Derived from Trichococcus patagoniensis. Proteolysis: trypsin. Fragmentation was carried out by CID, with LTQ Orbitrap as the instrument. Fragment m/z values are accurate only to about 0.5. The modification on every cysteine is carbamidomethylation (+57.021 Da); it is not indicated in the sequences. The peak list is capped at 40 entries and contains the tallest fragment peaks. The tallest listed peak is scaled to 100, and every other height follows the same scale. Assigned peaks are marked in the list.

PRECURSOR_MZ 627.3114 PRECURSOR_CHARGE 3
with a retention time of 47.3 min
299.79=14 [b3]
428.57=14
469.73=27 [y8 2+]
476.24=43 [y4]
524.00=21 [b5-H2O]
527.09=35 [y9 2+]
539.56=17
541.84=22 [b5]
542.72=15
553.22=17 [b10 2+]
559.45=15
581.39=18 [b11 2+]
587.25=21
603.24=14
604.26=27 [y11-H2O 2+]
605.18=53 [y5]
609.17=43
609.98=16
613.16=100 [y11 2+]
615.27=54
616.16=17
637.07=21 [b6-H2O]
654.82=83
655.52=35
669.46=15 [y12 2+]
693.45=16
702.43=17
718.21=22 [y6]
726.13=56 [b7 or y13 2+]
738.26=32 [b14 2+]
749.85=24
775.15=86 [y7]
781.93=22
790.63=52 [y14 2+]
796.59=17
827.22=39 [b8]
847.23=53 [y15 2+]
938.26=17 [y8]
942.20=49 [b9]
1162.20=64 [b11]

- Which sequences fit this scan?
  DALELLATDYGIEAEEK 0.99

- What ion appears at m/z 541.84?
  Peak at m/z 541.84, assigned b5: the first 5 residues (DALEL), charge 1+.

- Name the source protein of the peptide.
  Translation initiation factor IF-2 (infB, A0A2T5IKA0), residues 280 to 296.